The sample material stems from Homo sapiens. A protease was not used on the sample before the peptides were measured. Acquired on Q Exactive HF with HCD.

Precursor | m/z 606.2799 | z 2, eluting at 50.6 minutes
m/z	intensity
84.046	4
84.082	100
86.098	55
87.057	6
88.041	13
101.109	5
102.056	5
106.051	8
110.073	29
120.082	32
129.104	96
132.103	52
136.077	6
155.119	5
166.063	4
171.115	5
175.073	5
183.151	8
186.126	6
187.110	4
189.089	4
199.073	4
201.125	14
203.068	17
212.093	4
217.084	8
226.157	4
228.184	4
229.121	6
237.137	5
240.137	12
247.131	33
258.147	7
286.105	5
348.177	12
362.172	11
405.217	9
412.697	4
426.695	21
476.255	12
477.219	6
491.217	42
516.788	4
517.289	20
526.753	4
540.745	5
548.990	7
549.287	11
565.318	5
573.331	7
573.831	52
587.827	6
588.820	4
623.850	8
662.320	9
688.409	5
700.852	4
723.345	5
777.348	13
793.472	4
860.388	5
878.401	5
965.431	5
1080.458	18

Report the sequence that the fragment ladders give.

Since the precursor at m/z 606.2799 has charge 2+, its neutral mass is 1210.545 Da.

From a start of one proton (1.007), the b ions read from the N-terminal end:
b2 258.147: +257.140 = a gap (could be E + K, or R + T, in either order)
b3 405.217: +147.070 = F
b4 476.255: +71.038 = A
b ion 662.320: +186.065 = a gap (could be W, or A + D, or E + G, in either order)
b ion 777.348: +115.028 = D
b ion 878.401: +101.053 = T
b ion 965.431: +87.030 = S
b ion 1080.458: +115.027 = D
From the last b ion to the whole peptide (MH+ - H2O): 113.08 = L/I

These singly charged ions give only part of the sequence: [257.140]FA[186.065]DTSDL. I and L are not distinguished.

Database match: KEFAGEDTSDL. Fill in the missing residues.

KE weighs 257.138, for the gap of 257.140.
GE weighs 186.064, for the gap of 186.065.
The whole peptide comes to 1210.535 Da, against 1210.545 measured.

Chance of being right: 99%
Assignments:
E-H2O immonium 84.046
K-NH3 immonium 84.082
L/I immonium 86.098
D immonium 88.041
a1+ 101.109
E immonium 102.056
F immonium 120.082
y1+ 132.103
y2-H2O+ 229.121
b2-H2O+ 240.137
y2+ 247.131
b2+ 258.147
b3+ 405.217
b4+ 476.255
b6+ 662.320
b7+ 777.348
b8-H2O+ 860.388
b8+ 878.401
b9+ 965.431
b10+ 1080.458